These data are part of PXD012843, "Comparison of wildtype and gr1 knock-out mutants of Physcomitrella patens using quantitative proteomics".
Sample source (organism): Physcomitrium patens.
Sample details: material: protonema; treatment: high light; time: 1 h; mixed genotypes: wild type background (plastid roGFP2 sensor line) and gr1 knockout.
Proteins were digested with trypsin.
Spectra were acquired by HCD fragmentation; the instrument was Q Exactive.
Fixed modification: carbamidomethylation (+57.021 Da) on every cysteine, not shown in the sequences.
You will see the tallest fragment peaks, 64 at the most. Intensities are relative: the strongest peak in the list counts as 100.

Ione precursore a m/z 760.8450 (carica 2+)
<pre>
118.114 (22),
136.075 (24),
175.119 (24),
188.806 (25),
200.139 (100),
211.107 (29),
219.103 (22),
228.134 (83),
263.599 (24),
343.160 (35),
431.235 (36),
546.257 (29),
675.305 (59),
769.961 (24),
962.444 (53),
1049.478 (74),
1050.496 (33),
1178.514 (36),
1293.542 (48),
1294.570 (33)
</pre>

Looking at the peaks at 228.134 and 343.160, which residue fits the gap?
Here the gap is 115.026, a match for aspartate (D) with its residue mass of 115.027.

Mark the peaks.
y1 +R = 175.119 | y4 +ANA = 431.235 | y5 +D = 546.257 | y6 +E = 675.305 | y9 +STV = 962.444 | y10 +S = 1049.478 | y11 +E = 1178.514 | y12 +D = 1293.542 | b2 +NL = 228.134 | b3 +D = 343.160 | b2-NH3 = 211.107 | a2 = 200.139

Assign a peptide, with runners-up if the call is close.
NLDESSTVEDANAR
Probability correct: 99%

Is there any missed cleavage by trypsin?
It has none.

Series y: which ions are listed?
y1, y4, y5, y6, y9, y10, y11 and y12.